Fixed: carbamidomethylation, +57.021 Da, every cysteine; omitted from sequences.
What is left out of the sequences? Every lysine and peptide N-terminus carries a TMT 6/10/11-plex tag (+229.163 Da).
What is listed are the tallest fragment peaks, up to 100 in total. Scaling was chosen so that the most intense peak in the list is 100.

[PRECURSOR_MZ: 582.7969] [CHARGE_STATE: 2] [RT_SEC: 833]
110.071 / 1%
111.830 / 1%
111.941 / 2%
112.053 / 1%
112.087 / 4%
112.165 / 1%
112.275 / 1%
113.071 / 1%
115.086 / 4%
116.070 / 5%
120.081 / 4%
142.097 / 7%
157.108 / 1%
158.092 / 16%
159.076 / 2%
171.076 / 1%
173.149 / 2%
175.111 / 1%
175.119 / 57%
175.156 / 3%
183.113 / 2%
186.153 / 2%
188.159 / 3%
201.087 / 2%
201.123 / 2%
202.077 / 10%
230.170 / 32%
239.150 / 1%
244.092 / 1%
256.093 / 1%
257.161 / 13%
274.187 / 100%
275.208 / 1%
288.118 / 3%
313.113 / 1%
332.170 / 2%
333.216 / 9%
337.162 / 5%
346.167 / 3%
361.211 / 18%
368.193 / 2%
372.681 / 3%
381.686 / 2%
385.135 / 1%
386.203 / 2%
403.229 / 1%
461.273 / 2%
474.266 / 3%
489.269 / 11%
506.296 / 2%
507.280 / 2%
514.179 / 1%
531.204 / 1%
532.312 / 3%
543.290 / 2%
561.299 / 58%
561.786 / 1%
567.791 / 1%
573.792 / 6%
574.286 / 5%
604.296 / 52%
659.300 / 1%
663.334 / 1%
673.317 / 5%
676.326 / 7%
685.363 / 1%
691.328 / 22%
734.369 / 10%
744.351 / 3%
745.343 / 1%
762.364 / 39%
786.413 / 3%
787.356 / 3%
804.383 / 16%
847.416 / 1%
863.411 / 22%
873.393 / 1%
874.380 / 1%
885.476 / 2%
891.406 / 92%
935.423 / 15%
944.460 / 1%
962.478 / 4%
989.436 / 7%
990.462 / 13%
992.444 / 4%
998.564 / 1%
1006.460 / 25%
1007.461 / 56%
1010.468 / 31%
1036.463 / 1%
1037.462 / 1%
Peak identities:
175.119,y1 +R
274.187,y2 +V
403.229,y3 +E
474.266,y4 +A
561.299,y5 +S
676.326,y6 +D
804.383,y7 +Q
361.211,b1 +M
489.269,b2 +Q
604.296,b3 +D
691.328,b4 +S
762.364,b5 +A
891.406,b6 +E
157.108,y1-H2O
158.092,y1-NH3
257.161,y2-NH3
386.203,y3-NH3
543.290,y5-H2O
659.300,y6-NH3
787.356,y7-NH3
673.317,b4-H2O
744.351,b5-H2O
745.343,b5-NH3
873.393,b6-H2O
874.380,b6-NH3
333.216,a1
461.273,a2
663.334,a4
734.369,a5
863.411,a6
573.792,precursor-H2O^2
574.286,precursor-NH3^2
159.076,int(SA)
201.087,int(AE)
244.092,int(QD)
288.118,int(SAE)
112.087,imm(R-NH3)
230.170,intact tag
Leading candidate: MQDSAEVR
Chance of being right: 0.99
Other possibilities: n/a
PTMs: only the fixed ones; Error: -1.3 ppm; Backbone bonds with an ion: 7 of 7; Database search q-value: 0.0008; Protein match: DNA ligase (ligA, A0A0N0IUA6); Protein positions: 207-214; Measured neutral mass: 1163.579 Da; Residues whose order the peaks leave open: none

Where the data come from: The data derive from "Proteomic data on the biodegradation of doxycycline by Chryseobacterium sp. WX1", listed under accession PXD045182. Source organism: Chryseobacterium sp. P567. Sample details: strain: WX1; material: cells; time: 24 h; medium: doxycycline degradation medium. The peptides result from digestion with trypsin. Spectra were acquired by HCD fragmentation; the instrument was Orbitrap Exploris 480.